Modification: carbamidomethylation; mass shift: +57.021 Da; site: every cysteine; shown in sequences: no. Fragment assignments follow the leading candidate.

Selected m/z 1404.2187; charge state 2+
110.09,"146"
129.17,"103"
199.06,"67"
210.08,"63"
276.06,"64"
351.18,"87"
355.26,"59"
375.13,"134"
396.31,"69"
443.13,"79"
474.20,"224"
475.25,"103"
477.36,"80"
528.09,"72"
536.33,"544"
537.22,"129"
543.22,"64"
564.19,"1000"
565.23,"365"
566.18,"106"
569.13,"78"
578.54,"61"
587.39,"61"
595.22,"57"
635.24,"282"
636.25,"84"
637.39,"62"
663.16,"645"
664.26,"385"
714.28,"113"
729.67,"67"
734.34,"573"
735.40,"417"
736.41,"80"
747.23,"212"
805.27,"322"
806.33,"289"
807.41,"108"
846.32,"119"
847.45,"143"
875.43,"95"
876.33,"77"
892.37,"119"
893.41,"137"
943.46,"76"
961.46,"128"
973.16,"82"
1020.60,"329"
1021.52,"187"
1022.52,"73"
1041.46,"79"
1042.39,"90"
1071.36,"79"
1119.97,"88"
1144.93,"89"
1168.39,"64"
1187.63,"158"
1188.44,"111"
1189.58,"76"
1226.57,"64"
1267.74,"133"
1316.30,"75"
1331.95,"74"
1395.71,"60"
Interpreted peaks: 110.09 is immonium H, 129.17 is y1-H2O, 276.06 is y2, 375.13 is y3, 474.20 is y4, 536.33 is a5, 564.19 is b5, 565.23 is b5 isotope, 635.24 is a6, 663.16 is b6, 734.34 is b7, 747.23 is y7, 805.27 is b8, 846.32 is y8, 875.43 is b9-NH3, 892.37 is b9, 943.46 is y9-H2O, 961.46 is y9, 1020.60 is b10, 1021.52 is b10 isotope, 1187.63 is y11, 1188.44 is y11 isotope
Best match: [-17.0265]-QLAMHVAASKPEFVKPEDVSADVVEK, probability 99%
Calculated monoisotopic mass: 2806.4211 Da
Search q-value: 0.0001
Stretches of unproven order: Q1-H5, P11-K15, P16-E17, S20-D22, E25-K26

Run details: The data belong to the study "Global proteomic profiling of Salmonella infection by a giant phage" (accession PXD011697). Sample origin: Salmonella phage SPN3US. Sample details: material: cells; medium: M9CA medium with glucose. Peptides were generated by digestion with trypsin. Instrument for these spectra: Orbitrap Fusion Lumos. Fragment tolerance: 0.5 m/z.